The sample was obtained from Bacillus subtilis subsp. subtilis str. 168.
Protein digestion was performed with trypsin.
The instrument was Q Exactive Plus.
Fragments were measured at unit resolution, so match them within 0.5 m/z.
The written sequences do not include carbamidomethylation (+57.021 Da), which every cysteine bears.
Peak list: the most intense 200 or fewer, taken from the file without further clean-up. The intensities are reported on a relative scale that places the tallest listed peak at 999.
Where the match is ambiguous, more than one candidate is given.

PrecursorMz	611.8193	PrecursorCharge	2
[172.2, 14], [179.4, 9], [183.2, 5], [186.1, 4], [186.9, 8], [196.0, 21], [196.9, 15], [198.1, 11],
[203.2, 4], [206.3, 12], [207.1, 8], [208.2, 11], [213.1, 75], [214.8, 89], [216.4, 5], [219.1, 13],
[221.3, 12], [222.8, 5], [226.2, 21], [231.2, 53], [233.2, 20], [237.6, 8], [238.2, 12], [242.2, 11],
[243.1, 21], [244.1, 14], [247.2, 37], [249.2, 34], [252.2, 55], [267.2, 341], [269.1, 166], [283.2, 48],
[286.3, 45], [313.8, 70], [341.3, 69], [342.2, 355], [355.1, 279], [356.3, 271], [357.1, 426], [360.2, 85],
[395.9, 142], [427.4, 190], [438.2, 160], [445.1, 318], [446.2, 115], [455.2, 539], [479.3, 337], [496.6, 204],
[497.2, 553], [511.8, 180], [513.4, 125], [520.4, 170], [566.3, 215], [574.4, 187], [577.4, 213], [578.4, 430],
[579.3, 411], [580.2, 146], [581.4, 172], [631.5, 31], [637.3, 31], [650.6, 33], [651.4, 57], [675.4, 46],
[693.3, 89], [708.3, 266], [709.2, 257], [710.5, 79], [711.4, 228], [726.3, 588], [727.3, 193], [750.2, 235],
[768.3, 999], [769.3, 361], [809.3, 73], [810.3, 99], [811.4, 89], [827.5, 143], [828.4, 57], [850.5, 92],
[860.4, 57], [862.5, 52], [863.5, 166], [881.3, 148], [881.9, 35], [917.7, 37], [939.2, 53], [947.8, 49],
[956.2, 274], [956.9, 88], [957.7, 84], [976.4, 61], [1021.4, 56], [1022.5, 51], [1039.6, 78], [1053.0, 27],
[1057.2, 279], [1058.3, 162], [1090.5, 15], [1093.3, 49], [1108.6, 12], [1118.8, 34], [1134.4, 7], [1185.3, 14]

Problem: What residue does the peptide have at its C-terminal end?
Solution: Phenylalanine [F].

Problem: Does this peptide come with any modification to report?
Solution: No modifications to list.

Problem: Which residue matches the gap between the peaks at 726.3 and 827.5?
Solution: The step is 101.2; threonine (T) has residue mass 101.0 and matches it.

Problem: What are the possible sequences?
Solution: VNQIGTLTETF
Match probability: 0.99

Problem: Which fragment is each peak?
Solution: 249.2 -> y2-H2O | 267.2 -> y2 | 342.2 -> b3 | 438.2 -> b4-NH3 | 455.2 -> b4 | 497.2 -> y4 | 693.3 -> y6-H2O | 708.3 -> b7-H2O | 711.4 -> y6 | 726.3 -> b7 | 727.3 -> b7 iso1 | 768.3 -> y7 | 769.3 -> y7 iso1 | 809.3 -> b8-H2O | 810.3 -> b8-NH3 | 827.5 -> b8 | 828.4 -> b8 iso1 | 863.5 -> y8-H2O | 1039.6 -> b10-H2O

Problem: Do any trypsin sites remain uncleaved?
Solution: Count: 0.

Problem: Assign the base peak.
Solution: That peak, m/z 768.3, is y7: the last 7 residues (GTLTETF), charge 1+.

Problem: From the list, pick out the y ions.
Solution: y2, y4, y6 and y7.

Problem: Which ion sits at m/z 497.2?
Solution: m/z 497.2 represents y4, namely the last 4 residues (TETF), charge 1+.